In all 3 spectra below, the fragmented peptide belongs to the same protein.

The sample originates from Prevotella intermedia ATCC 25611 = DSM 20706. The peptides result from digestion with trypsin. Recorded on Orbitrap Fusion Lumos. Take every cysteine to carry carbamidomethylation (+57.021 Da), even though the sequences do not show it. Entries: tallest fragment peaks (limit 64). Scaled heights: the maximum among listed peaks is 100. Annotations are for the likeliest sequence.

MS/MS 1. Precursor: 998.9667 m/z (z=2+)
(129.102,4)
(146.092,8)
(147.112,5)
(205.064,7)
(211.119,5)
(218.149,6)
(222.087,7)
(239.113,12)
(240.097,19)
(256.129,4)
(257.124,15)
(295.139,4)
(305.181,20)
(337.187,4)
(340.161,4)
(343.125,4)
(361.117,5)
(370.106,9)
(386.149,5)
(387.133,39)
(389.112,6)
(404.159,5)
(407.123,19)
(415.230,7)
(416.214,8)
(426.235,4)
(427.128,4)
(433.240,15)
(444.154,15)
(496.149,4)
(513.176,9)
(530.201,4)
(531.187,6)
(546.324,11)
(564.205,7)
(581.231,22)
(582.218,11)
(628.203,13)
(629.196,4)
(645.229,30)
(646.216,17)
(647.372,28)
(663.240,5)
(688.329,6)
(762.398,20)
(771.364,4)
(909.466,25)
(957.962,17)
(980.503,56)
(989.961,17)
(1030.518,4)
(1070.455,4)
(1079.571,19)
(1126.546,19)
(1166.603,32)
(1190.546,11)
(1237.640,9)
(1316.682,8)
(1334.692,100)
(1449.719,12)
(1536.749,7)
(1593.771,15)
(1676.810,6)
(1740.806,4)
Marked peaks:
y1 +K: 147.112
y2 +A: 218.149
y3 +S: 305.181
y4 +Q: 433.240
y5 +L: 546.324
y6 +T: 647.372
y7 +D: 762.398
y8 +F: 909.466
y9 +A: 980.503
y10 +V: 1079.571
y11 +S: 1166.603
y12 +A: 1237.640
y13 +P: 1334.692
y14 +D: 1449.719
y15 +S: 1536.749
y16 +G: 1593.771
y17 +M[Oxidation]: 1740.806
b2 +QQ: 257.124
b3 +M[Oxidation]: 404.159
b6 +GSD: 663.240
y1-H2O: 129.102
y4-H2O: 415.230
y4-NH3: 416.214
y13-H2O: 1316.682
y17-CH4SO: 1676.810
b2-H2O: 239.113
b2-NH3: 240.097
b3-CH4SO: 340.161
b3-H2O: 386.149
b3-NH3: 387.133
b4-NH3: 444.154
b5-H2O: 530.201
b5-NH3: 531.187
b6-H2O: 645.229
b6-NH3: 646.216
b11-H2O: 1070.455
precursor-H2O++: 989.961
M[Oxidation]G internal: 205.064
PAS internal: 256.129
M[Oxidation]GSD internal: 407.123
PASVA internal: 426.235
Peptide matches: {"QQM[Oxidation]GSDPASVAFDTLQSAK": 0.99}

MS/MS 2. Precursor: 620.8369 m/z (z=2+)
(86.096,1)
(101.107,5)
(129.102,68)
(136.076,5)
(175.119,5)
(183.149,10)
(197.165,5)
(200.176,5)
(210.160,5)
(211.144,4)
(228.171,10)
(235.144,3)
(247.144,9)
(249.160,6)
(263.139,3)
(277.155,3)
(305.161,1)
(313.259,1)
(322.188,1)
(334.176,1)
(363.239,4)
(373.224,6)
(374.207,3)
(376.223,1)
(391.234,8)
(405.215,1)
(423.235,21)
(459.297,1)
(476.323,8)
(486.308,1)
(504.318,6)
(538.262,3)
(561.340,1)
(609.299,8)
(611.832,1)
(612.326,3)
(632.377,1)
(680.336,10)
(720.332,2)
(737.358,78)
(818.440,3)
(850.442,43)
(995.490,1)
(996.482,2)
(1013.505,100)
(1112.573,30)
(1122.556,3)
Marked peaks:
y1 +R: 175.119
y2 +F: 322.188
y3 +T: 423.235
y4 +D: 538.262
y5 +A: 609.299
y6 +A: 680.336
y7 +G: 737.358
y8 +L: 850.442
y9 +Y: 1013.505
y10 +V: 1112.573
b2 +KV: 228.171
b3 +Y: 391.234
b4 +L: 504.318
b5 +G: 561.340
b6 +A: 632.377
b8 +AD: 818.440
y2-NH3: 305.161
y7-NH3: 720.332
y9-H2O: 995.490
y9-NH3: 996.482
b2-H2O: 210.160
b2-NH3: 211.144
b3-H2O: 373.224
b3-NH3: 374.207
b4-H2O: 486.308
a1: 101.107
a2: 200.176
a3: 363.239
a4: 476.323
precursor-H2O++: 611.832
precursor-NH3++: 612.326
VY-CO internal: 235.144
YL-CO internal: 249.160
VY internal: 263.139
YL internal: 277.155
YLG internal: 334.176
VYL internal: 376.223
YLGA internal: 405.215
immonium L/I: 86.096
immonium Y: 136.076
Peptide matches: {"KVYLGAADTFR": 0.99}

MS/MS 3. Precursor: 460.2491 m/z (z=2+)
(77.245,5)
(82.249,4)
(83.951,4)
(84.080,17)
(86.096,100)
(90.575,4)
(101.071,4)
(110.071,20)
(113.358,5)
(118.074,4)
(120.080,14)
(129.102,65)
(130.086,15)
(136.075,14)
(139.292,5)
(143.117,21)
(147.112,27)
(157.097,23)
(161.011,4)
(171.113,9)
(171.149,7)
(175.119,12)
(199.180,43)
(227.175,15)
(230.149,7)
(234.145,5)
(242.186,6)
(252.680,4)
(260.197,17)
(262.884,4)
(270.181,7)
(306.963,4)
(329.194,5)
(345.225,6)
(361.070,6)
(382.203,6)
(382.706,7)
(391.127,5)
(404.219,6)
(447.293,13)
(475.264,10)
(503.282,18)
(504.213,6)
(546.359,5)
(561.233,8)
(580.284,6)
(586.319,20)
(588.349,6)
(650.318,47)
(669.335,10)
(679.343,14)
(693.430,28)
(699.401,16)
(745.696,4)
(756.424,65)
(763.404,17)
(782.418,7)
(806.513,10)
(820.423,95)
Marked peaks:
y1 +K: 147.112
y2 +L: 260.197
y4 +NE: 503.282
y5 +M[Oxidation]: 650.318
y6 +L: 763.404
y6++: 382.203
y7 +G: 820.423
b2 +VG: 157.097
b3 +L: 270.181
y1-NH3: 130.086
y5-CH4SO: 586.319
y6-CH4SO: 699.401
y7-CH4SO: 756.424
a2: 129.102
a3: 242.186
GL-CO internal: 143.117
GL internal: 171.113
M[Oxidation]NE internal: 391.127
LM[Oxidation]NE internal: 504.213
immonium K-NH3: 84.080
immonium L/I: 86.096
Peptide matches: {"VGLM[Oxidation]NELK": 0.99}
Another precursor seems to contribute: ILFVATKK/2 at m/z 460.30, with b2 227.175, y4 447.293, y5 546.359, y6 693.430, y7 806.513

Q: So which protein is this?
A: Signal recognition particle receptor FtsY (ftsY, A0A2A6EEZ0).

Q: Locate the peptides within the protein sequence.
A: KVYLGAADTFR (145-155), QQMGSDPASVAFDTLQSAK (176-194), VGLMNELK (213-220).

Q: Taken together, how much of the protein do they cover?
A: 12% coverage, from 38 of 318 residues.